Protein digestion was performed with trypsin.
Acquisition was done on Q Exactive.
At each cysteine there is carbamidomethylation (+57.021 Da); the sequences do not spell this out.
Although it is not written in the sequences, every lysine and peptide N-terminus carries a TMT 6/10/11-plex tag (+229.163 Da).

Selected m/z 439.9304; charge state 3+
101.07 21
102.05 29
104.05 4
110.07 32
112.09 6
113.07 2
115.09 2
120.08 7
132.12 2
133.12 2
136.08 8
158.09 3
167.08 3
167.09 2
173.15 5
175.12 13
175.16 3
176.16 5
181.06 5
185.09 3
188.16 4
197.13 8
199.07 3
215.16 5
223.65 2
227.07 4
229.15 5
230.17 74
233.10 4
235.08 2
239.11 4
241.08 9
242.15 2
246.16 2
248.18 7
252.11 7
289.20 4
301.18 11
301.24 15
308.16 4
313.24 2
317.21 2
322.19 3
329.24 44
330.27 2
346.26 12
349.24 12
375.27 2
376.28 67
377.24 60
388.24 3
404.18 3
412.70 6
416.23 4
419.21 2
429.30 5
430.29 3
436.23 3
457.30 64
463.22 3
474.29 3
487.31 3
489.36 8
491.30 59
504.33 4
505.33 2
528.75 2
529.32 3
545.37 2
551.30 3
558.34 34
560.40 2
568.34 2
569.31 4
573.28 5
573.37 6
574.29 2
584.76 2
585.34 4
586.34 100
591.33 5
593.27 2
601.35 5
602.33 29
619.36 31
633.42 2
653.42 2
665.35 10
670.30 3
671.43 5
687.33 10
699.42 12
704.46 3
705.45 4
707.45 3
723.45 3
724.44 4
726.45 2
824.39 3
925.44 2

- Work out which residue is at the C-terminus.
  K = lysine.

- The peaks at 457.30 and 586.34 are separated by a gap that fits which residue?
  Peak-to-peak difference 129.04; matches glutamate (E), residue mass 129.04.

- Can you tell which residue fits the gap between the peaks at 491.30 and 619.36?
  A difference of 128.06 is observed; it matches glutamine (Q), residue mass 128.06.

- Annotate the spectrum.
  376.28 is y1, 491.30 is y2, 246.16 is y2++, 619.36 is y3, 329.24 is b1, 457.30 is b2, 586.34 is b3, 699.42 is b4, 601.35 is y3-H2O, 602.33 is y3-NH3, 301.18 is y3-H2O++, 569.31 is b3-NH3, 301.24 is a1, 429.30 is a2, 558.34 is a3, 242.15 is internal LQ, 101.07 is immonium Q, 102.05 is immonium E, 230.17 is whole tag

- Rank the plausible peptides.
  1. VQELQDK: 95%
Apparently also in the isolation window: FPVEMTHNHNFR/4 at m/z 440.22, with 175.12 is y1, 322.19 is y2, 436.23 is y3, 687.33 is y5, 824.39 is y6, 925.44 is y7